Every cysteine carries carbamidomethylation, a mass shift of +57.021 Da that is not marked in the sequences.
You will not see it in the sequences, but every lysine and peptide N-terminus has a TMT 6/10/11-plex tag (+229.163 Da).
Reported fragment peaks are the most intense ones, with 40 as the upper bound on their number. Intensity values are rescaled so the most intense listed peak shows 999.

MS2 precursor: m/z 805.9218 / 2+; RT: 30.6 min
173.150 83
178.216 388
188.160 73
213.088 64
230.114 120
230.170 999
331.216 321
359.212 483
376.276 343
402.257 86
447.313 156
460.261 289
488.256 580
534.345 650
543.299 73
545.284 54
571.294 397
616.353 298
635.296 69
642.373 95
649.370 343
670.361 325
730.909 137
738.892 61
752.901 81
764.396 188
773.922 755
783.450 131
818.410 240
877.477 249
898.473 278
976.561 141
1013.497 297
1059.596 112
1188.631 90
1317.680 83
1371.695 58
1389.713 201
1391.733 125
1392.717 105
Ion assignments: 230.170 -> intact tag, 331.216 -> a_1, 359.212 -> b_1, 376.276 -> y_1, 447.313 -> y_2, 460.261 -> a_2, 488.256 -> b_2, 534.345 -> y_3, 571.294 -> b_3-CH4SO, 635.296 -> b_3, 649.370 -> y_4, 670.361 -> b_4-CH4SO, 764.396 -> y_5, 773.922 -> p-CH4SO 2+, 783.450 -> b_5-CH4SO, 877.477 -> y_6, 898.473 -> b_6-CH4SO, 976.561 -> y_7, 1013.497 -> b_7-CH4SO, 1059.596 -> y_8-CH4SO, 1188.631 -> y_9-CH4SO
ID: EEM(ox)VLDDSAK
Confidence: confident, 99%
Calculated mass: 1609.8275 Da
Precursor error: +1.0 ppm
Explained intensity: 75%
Protein match: Sarcoplasmic/endoplasmic reticulum calcium ATPase 1 (Atp2a1, Q8R429)
Protein positions: 574-583
Taxon: Mus musculus
Neutral mass: 1609.829 Da

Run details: The sample is from Mus musculus. Sample details: run type: fraction series; material: tibialis anterior muscle. enzyme=trypsin. MS instrument: LTQ Orbitrap Elite | fragmentation: HCD.